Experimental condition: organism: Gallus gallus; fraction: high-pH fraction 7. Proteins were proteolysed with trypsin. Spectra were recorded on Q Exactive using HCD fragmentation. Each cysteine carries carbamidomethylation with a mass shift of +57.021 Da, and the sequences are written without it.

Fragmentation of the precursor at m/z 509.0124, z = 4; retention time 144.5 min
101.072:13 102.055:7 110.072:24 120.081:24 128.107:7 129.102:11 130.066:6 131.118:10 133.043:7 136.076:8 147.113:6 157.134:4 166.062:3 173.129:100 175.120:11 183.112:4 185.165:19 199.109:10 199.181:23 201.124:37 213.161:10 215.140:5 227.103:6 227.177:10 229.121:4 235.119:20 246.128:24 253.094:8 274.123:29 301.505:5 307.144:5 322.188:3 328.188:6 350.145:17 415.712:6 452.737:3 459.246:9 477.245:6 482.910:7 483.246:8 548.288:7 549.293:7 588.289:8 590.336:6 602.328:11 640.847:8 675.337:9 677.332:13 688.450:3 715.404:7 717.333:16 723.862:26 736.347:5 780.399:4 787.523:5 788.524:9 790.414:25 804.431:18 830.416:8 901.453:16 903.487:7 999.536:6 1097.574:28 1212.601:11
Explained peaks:
ion	m/z
imm. E	102.06
imm. H	110.07
imm. F	120.08
imm. C(cam)	133.04
a(2)	173.13
y(1)	175.12
b(2)-H2O	183.11
int(VL-CO)	185.17
b(2)	201.12
int(VL)	213.16
int(PH)	235.12
int(LC-CO)	246.13
int(HD)	253.09
int(LC)	274.12
y(2)	322.19
int(PHD)	350.15
y(6)++	415.71
y(3)	459.25
y(12)+++	482.91
y(12)+++ isotope	483.25
y(9)++	549.29
y(4)	588.29
y(11)++	675.34
y(5)	717.33
y(12)++	723.86
y(13)++	780.40
y(6)	830.42
y(7)	901.45
y(9)	1097.57
y(10)	1212.60
Rank 1: TVLCIPHDPVALEEHFR - 0.99
Mods: only the fixed ones
Source protein: DEF6 guanine nucleotide exchange factor (DEF6, A0A8V1A6R2)
Organism: Gallus gallus
Measured neutral mass: 2032.020 Da
Specificity: one end was not made by the enzyme
Order not fixed by the main ion series: T1-V2, L3-C4, P9-V10